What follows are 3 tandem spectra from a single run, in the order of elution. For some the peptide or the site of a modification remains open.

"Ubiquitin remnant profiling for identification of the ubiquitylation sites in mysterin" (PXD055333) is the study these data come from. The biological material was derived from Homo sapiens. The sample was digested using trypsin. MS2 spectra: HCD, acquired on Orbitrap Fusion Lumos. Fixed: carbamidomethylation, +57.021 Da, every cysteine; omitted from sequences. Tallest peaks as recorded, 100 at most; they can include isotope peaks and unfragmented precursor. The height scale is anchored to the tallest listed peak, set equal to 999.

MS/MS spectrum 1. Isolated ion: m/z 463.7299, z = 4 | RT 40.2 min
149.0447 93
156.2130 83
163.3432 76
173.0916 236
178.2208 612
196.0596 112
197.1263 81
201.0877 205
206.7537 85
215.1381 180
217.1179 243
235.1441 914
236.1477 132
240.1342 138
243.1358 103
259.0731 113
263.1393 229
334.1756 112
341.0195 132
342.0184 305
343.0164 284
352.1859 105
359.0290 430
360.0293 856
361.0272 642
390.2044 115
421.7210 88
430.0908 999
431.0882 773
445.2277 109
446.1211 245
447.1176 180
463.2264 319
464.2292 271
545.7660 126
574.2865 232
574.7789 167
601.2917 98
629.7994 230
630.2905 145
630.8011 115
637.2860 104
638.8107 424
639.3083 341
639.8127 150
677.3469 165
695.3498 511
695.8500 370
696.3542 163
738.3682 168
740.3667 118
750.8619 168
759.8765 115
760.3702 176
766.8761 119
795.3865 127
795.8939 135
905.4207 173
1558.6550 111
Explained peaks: 390.2044 y3; 905.4207 y7; 574.2865 y8^2; 638.8107 y9^2; 695.3498 y10^2; 759.8765 y11^2; 795.3865 y12^2; 263.1393 b2; 334.1756 b3; 445.2277 b10^3; 629.7994 y9-H2O^2; 630.2905 y9-NH3^2; 750.8619 y11-H2O^2; 235.1441 a2; 236.1477 a2 13C; 639.3083 y9^2 13C; 639.8127 y9^2 13C2; 695.8500 y10^2 13C; 696.3542 y10^2 13C2; 795.8939 y12^2 13C
Top hit: YVAEIEK(+114.04)EKEENEK
Certainty: very likely, 95%
Modified residues: a diglycine remnant of ubiquitin on K7
Chemical formula: C79H126N20O31
Explained intensity: 34%
Protein: Proteasome subunit alpha type-7 (PSMA7, O14818)
Residues the ladder does not order: Y1-V2, E8-E10, N12-K14

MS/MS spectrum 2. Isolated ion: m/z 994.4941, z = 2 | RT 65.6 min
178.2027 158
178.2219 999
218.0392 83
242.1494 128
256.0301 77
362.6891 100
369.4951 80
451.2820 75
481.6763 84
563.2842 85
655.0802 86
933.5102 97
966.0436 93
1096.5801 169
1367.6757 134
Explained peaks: 933.5102 y7; 1096.5801 y8; 1367.6757 y11; 242.1494 b2
Top hit: IQESYGDVYGICTK(+114.04)LK
Certainty: very likely, 85%
Lower-ranked matches: IQESYGDVYGICTKLK(+114.04) - long shot, 5%
The site of the modification is ambiguous.
Modified residues: a diglycine remnant of ubiquitin on K14
Chemical formula: C87H138N22O29S
Explained intensity: 22%
Protein: Plasma membrane calcium-transporting ATPase 1 (ATP2B1, P20020)
Residues the ladder does not order: I1-Q2, E3-Y5, G6-V8, G10-K16

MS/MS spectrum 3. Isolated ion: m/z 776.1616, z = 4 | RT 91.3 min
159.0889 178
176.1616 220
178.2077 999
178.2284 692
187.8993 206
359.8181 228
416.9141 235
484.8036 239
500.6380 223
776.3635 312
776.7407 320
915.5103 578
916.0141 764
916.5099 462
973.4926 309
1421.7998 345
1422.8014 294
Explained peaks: 1421.7998 y13; 915.5103 y17^2; 973.4926 b8; 159.0889 imm(W); 916.0141 y17^2 13C; 916.5099 y17^2 13C2; 1422.8014 y13 13C
Top hit: K(+114.04)SGAESWLPTTPPTIPQALNIITAHSEK
Certainty: toss-up, 60%